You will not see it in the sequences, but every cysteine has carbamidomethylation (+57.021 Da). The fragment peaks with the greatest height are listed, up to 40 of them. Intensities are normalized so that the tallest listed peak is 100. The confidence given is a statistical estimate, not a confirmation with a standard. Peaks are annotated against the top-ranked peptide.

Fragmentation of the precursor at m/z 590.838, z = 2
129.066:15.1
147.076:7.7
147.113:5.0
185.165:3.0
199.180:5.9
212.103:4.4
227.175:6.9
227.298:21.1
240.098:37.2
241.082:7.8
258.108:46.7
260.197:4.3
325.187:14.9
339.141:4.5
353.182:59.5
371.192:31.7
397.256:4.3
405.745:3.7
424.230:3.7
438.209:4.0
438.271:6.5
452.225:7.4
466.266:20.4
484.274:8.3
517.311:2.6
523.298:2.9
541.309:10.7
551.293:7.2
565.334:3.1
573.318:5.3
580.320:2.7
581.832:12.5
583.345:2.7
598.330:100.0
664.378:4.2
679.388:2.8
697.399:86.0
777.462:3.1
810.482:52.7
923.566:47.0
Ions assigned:
147.113 y1 +K
260.197 y2 +L
397.256 y3 +H
541.309 y5 +GS
598.330 y6 +G
810.482 y8 +LV
405.745 y8++
923.566 y9 +L
258.108 b2 +EQ
371.192 b3 +L
484.274 b4 +L
583.345 b5 +V
523.298 y5-H2O
580.320 y6-H2O
517.311 y10-H2O++
240.098 b2-H2O
241.082 b2-NH3
353.182 b3-H2O
466.266 b4-H2O
565.334 b5-H2O
581.832 precursor-H2O++
199.180 internal LL-CO
227.175 internal LL
339.141 internal GGSH
Assignment: EQLLVGGSHLK (99%)
Mods: none | Elemental formula: C52H89N15O16 | Calculated mass: 1179.6612 Da | Intensity explained: 71% | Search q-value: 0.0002 | Protein: Collagen alpha-1(VI) chain (COL6A1, P12109) | Protein's organism: Homo sapiens | Residues the ladder does not order: E1-Q2, G7-S8

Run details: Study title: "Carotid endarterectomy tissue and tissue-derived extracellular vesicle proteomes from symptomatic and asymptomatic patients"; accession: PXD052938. The sample was prepared from Homo sapiens. The protease here was trypsin. Fragmentation was carried out by HCD, with Orbitrap Exploris 480 as the instrument.